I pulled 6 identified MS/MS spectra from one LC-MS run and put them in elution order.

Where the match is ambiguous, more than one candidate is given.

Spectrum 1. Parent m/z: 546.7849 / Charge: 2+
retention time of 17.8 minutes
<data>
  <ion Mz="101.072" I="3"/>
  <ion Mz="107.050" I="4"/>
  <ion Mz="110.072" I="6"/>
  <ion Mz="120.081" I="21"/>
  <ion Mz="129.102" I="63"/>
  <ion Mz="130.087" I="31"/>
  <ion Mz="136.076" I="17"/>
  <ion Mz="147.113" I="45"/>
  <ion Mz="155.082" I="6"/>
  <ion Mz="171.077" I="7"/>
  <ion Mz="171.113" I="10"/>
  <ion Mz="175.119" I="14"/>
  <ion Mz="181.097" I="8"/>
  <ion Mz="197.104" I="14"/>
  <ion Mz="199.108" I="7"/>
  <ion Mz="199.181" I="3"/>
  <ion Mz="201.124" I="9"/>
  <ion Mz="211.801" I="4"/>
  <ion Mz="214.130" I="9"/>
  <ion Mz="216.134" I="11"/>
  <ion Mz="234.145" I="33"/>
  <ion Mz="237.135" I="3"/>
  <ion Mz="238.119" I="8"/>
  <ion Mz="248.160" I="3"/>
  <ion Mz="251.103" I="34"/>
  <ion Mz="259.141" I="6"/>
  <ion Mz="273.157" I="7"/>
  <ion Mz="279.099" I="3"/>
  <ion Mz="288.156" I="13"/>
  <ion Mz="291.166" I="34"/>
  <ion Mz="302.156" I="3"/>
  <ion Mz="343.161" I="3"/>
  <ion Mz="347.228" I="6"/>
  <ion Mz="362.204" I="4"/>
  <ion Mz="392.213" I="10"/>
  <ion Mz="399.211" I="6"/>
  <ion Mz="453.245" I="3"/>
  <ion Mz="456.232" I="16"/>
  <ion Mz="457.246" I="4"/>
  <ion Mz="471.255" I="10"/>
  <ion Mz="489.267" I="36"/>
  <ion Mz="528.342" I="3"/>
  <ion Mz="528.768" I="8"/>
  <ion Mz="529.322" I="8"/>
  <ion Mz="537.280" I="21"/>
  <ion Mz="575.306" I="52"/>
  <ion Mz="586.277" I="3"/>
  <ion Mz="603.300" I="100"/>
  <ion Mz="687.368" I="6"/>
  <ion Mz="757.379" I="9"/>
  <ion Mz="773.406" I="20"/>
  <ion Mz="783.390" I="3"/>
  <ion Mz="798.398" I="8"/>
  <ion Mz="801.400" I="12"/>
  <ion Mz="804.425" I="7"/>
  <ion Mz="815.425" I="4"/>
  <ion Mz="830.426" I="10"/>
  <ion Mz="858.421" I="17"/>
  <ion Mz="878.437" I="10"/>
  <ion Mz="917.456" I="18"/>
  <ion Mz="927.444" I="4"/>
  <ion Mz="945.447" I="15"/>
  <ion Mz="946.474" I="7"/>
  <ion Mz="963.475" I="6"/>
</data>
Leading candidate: GRGGAGFPTGSK at M+1 (99%)
Modifications: none; Theoretical neutral mass: 1090.5520 Da; Intensity explained: 75%; Species: Clostridioides difficile
Identified fragments: 147.113 [y1], 234.145 [y2], 291.166 [y3], 392.213 [y4], 489.267 [y5], 878.437 [y10], 214.130 [b2], 399.211 [b5], 456.232 [b6], 603.300 [b7], 302.156 [b7++], 801.400 [b9], 858.421 [b10], 945.447 [b11], 129.102 [y1-H2O], 130.087 [y1-NH3], 216.134 [y2-H2O], 273.157 [y3-H2O], 471.255 [y5-H2O], 197.104 [b2-NH3], 586.277 [b7-NH3], 783.390 [b9-H2O], 927.444 [b11-H2O], 575.306 [a7], 773.406 [a9], 830.426 [a10], 917.456 [a11], 537.280 [precursor-H2O++], 171.113 [int PT-CO], 181.097 [int PT-H2O], 199.108 [int PT], 343.161 [int PTGS], 120.081 [immonium F]

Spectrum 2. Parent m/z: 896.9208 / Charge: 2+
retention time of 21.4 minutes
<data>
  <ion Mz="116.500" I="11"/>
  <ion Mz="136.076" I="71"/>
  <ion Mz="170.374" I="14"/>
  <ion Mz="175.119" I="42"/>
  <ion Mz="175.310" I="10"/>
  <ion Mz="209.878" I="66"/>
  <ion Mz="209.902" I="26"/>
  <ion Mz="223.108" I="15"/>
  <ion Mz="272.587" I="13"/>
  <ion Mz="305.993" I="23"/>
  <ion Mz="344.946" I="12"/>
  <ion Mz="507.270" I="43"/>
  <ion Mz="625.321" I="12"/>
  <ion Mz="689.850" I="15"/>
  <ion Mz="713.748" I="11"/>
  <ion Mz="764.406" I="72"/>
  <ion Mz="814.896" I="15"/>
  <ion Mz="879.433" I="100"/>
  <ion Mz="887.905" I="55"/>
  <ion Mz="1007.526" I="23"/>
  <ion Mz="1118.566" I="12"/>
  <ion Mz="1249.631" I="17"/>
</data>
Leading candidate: YSYENQKDKENAFR at M+1 (99%)
Modifications: none; Theoretical neutral mass: 1790.8224 Da; Intensity explained: 73%; Species: Clostridioides difficile
Identified fragments: 175.119 [y1], 507.270 [y4], 764.406 [y6], 879.433 [y7], 1007.526 [y8], 1249.631 [y10], 625.321 [y10++], 689.850 [y11++], 814.896 [y13++], 1118.566 [y9-NH3], 223.108 [a2], 887.905 [precursor-NH3++], 136.076 [immonium Y]

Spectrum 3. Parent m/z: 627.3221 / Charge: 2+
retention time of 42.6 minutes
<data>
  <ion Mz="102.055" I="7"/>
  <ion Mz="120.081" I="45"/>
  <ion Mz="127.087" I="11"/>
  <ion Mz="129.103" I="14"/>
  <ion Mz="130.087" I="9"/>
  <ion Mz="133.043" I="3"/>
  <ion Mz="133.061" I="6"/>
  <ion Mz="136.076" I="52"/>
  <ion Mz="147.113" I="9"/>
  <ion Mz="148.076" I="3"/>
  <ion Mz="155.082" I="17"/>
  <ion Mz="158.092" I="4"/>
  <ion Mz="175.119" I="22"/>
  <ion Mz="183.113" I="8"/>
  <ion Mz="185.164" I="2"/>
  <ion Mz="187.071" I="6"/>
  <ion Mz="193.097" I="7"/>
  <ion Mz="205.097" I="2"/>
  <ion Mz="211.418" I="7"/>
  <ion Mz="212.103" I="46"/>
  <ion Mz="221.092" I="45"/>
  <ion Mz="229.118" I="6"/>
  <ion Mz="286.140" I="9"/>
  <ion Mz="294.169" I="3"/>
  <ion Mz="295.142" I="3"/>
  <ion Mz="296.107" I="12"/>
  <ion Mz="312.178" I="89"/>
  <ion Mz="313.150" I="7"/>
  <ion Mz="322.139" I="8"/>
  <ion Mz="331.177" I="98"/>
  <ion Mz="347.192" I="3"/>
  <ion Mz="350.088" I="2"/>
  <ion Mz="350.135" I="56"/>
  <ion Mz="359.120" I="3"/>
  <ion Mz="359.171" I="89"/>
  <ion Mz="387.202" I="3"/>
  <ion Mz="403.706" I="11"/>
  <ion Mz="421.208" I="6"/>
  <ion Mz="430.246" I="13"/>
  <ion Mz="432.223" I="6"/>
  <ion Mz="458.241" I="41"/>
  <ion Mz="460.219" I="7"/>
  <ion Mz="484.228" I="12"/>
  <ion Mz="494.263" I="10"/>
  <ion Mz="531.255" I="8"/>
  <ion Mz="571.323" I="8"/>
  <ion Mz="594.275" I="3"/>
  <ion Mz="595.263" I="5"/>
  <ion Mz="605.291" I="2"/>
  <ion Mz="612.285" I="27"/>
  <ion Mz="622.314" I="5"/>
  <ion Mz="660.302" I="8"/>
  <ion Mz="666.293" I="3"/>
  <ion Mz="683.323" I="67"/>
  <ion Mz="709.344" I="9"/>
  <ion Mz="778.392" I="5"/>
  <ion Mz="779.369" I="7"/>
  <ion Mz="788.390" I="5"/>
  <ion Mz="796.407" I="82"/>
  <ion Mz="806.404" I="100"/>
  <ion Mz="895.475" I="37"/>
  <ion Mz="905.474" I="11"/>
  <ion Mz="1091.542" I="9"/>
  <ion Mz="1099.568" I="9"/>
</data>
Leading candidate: [+26.0157]-AGGFVLAQGDHR (90%)
Modifications: an acetaldehyde adduct on the N-terminus; Theoretical neutral mass: 1252.6313 Da; Intensity explained: 60%; Species: Clostridioides difficile
Identified fragments: 175.119 [y1], 312.178 [y2], 484.228 [y4], 612.285 [y5], 683.323 [y6], 796.407 [y7], 895.475 [y8], 1099.568 [y10], 155.082 [b2], 212.103 [b3], 359.171 [b4], 458.241 [b5], 571.323 [b6], 158.092 [y1-NH3], 294.169 [y2-H2O], 594.275 [y5-H2O], 595.263 [y5-NH3], 666.293 [y6-NH3], 778.392 [y7-H2O], 127.087 [a2], 331.177 [a4], 430.246 [a5], 205.097 [int GF], 120.081 [immonium F]

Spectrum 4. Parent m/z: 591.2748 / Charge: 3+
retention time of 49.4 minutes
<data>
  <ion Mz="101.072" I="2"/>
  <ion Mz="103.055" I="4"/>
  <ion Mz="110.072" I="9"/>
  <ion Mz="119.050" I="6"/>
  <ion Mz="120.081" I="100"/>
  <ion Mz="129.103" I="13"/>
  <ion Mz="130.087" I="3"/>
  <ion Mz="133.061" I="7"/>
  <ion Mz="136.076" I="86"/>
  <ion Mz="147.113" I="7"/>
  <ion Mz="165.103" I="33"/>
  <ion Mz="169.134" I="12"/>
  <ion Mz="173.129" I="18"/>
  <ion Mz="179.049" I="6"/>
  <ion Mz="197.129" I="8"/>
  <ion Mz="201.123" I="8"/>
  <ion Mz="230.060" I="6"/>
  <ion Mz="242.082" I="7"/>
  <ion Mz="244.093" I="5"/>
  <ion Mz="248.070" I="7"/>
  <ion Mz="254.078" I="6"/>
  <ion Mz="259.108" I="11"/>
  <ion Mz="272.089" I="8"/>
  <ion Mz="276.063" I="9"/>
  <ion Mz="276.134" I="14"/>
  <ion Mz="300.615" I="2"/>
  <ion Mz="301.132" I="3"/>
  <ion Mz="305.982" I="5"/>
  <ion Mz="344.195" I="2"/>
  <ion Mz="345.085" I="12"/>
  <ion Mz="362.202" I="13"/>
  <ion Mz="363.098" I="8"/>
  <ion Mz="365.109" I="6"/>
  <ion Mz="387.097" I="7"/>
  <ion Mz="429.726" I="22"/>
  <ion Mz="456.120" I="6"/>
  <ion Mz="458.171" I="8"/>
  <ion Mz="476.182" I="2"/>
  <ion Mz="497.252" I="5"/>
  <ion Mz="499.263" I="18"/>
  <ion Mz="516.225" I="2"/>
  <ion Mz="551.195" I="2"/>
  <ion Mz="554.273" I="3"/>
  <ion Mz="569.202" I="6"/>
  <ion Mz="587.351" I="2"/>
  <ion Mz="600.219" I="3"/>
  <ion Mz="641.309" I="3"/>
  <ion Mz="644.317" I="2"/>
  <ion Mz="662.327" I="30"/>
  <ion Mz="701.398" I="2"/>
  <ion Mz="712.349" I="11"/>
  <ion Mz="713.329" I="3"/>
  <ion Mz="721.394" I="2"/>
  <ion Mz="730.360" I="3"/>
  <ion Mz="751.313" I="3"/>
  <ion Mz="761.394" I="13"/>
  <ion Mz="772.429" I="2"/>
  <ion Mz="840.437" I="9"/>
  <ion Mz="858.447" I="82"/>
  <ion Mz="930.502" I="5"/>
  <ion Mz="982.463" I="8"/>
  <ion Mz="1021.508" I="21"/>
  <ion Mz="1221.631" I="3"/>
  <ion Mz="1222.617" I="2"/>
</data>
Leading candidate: FQN[+0.9840]C[+57.0215]SLYPVYHGSAK (98%)
Modifications: deamidation on N3 and carbamidomethylation on C4; Theoretical neutral mass: 1770.8036 Da; Intensity explained: 75%; Species: Clostridioides difficile
Identified fragments: 147.113 [y1], 362.202 [y4], 499.263 [y5], 662.327 [y6], 761.394 [y7], 858.447 [y8], 429.726 [y8++], 1021.508 [y9], 1221.631 [y11], 276.134 [b2], 551.195 [b4], 751.313 [b6], 129.103 [y1-H2O], 130.087 [y1-NH3], 201.123 [y2-NH3], 344.195 [y4-H2O], 644.317 [y6-H2O], 840.437 [y8-H2O], 259.108 [b2-NH3], 169.134 [int PV-CO], 197.129 [int PV], 230.060 [int C[+57.0215]S-H2O], 244.093 [int QN[+0.9840]], 248.070 [int C[+57.0215]S], 276.063 [int N[+0.9840]C[+57.0215]], 301.132 [int YH], 345.085 [int N[+0.9840]C[+57.0215]S-H2O], 363.098 [int N[+0.9840]C[+57.0215]S], 476.182 [int N[+0.9840]C[+57.0215]SL], 497.252 [int PVYH], 554.273 [int PVYHG], 641.309 [int PVYHGS], 101.072 [immonium Q], 110.072 [immonium H], 120.081 [immonium F], 136.076 [immonium Y]

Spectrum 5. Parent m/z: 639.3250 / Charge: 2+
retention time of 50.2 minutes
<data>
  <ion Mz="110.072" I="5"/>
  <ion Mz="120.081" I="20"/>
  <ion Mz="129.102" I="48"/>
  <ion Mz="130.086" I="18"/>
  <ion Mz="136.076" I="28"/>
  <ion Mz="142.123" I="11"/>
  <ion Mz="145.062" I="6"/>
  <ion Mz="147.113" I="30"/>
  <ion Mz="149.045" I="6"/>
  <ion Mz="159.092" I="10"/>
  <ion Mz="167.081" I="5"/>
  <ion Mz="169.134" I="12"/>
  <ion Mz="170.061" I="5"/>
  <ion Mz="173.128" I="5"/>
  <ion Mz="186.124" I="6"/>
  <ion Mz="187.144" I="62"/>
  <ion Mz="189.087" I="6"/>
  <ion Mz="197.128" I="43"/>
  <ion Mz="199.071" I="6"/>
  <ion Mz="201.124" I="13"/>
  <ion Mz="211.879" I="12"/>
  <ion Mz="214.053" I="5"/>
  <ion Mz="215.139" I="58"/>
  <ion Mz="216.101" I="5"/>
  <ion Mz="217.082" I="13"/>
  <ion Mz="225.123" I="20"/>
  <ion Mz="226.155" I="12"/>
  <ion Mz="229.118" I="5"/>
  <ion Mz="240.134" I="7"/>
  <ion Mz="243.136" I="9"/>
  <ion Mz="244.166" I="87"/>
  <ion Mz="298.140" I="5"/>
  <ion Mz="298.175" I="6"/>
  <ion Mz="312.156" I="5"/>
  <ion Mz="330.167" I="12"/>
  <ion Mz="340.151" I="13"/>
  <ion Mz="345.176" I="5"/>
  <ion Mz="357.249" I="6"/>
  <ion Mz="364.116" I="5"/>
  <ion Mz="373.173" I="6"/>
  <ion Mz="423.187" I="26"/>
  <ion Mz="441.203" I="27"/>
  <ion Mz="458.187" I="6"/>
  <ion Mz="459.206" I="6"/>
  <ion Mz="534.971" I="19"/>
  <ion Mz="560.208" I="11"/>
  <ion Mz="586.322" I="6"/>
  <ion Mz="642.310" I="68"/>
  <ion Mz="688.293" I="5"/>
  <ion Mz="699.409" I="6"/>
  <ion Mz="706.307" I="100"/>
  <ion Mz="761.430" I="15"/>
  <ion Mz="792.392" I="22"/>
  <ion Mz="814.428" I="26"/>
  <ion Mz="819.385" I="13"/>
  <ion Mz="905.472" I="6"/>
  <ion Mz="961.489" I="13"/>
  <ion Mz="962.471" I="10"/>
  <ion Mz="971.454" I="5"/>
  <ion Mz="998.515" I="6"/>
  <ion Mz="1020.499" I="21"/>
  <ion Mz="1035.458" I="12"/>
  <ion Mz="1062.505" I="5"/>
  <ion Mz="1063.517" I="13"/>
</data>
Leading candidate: ITTM[+15.9949]DLNDIPK at M+1 (99%)
Modifications: oxidation on M4; Theoretical neutral mass: 1275.6381 Da; Intensity explained: 41%; Species: Clostridioides difficile
Identified fragments: 147.113 [y1], 244.166 [y2], 357.249 [y3], 586.322 [y5], 699.409 [y6], 814.428 [y7], 1062.505 [y9], 215.139 [b2], 129.102 [y1-H2O], 130.086 [y1-NH3], 226.155 [y2-H2O], 998.515 [y9-CH4SO], 197.128 [b2-H2O], 298.175 [b3-H2O], 187.144 [a2], 364.116 [int TM[+15.9949]D], 458.187 [int DLND], 1063.517 [y9 isotope]

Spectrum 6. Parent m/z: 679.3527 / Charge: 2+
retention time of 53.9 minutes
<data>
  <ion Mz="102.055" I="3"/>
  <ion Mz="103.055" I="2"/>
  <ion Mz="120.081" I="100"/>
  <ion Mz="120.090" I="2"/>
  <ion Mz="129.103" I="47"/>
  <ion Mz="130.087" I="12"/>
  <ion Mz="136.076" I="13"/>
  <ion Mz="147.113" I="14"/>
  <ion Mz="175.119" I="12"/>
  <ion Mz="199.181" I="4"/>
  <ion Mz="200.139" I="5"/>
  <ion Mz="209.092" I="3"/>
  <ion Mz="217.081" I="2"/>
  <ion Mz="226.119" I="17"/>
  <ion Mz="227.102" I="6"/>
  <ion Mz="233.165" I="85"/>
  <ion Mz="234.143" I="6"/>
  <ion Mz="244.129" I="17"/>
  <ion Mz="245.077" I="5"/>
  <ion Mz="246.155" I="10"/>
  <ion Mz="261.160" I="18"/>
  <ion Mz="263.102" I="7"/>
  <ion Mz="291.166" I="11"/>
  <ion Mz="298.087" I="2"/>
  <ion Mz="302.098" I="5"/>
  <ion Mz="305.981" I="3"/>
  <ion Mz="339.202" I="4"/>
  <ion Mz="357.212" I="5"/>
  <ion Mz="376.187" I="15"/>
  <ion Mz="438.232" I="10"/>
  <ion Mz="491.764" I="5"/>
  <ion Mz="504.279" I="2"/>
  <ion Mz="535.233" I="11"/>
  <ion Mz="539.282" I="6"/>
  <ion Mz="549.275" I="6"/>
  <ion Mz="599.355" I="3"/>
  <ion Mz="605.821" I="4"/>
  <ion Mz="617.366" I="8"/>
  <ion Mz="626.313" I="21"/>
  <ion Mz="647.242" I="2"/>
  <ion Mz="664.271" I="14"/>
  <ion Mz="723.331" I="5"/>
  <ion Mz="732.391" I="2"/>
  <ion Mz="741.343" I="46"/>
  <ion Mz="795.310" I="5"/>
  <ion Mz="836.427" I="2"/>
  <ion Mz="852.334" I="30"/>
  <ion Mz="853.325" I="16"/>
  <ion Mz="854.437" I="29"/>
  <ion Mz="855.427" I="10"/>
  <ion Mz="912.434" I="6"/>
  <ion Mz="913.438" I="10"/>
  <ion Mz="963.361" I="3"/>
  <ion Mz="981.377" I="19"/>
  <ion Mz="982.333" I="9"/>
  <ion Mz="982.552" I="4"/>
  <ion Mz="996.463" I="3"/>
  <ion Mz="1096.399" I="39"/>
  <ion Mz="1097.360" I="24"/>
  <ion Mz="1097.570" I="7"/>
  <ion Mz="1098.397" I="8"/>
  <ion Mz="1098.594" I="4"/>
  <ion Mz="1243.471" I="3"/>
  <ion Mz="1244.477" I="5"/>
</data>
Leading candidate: FLDKLN[+0.9840]STFGSK (99%)
Modifications: deamidation on N6; Theoretical neutral mass: 1356.6925 Da; Intensity explained: 55%; Species: Clostridioides difficile
Identified fragments: 147.113 [y1], 234.143 [y2], 291.166 [y3], 438.232 [y4], 539.282 [y5], 626.313 [y6], 741.343 [y7], 491.764 [y9++], 549.275 [y10++], 605.821 [y11++], 261.160 [b2], 376.187 [b3], 504.279 [b4], 617.366 [b5], 732.391 [b6], 129.103 [y1-H2O], 130.087 [y1-NH3], 723.331 [y7-H2O], 599.355 [b5-H2O], 233.165 [a2], 244.129 [int DK], 357.212 [int LDK], 120.081 [immonium F]

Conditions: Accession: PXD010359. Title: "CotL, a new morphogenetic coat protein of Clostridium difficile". Taxonomy: Clostridioides difficile 630. Conditions of this sample: strain: 630; material: spores; extract: total spore proteins, urea 8 M. Protease: trypsin. Fragment spectra were generated by HCD and measured on Q Exactive HF.